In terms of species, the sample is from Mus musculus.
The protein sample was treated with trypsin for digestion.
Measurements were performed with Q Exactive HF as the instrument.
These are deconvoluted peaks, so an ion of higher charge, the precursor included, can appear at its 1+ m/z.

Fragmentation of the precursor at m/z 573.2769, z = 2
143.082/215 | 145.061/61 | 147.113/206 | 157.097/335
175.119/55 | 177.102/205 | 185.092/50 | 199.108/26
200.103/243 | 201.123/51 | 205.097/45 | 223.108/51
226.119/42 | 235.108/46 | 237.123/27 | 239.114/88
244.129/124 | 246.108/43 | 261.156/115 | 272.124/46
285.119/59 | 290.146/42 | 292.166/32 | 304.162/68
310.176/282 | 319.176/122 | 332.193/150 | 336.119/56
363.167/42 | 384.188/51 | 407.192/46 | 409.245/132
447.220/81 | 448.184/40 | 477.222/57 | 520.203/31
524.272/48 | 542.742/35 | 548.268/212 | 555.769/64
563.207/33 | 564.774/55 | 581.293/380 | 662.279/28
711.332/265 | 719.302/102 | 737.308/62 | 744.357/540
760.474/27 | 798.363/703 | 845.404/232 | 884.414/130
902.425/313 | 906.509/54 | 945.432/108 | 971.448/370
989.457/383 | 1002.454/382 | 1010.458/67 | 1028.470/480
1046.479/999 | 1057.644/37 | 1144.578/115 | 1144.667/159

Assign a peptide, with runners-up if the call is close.
VGSGTYGDVYK 0.99

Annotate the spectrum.
1046.48 (y(10)); 744.36 (y(6)); 1028.47 (y(10)-H2O); 989.46 (y(9)); 581.29 (y(5)); 971.45 (y(9)-H2O); 157.10 (b(2)); 902.43 (y(8)); 310.18 (y(2)); 845.40 (y(7)); 147.11 (y(1)); 409.25 (y(3)); 884.41 (y(8)-H2O); 244.13 (b(3)); 719.30 (b(8)-H2O); 737.31 (b(8)); 145.06 (int GS); 336.12 (int YGD); 384.19 (b(5)-H2O); 524.27 (y(4)); 272.12 (int GDV); 246.11 (int SGT); 226.12 (b(3)-H2O); 292.17 (y(2)-H2O)

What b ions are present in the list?
b2, b3 and b8.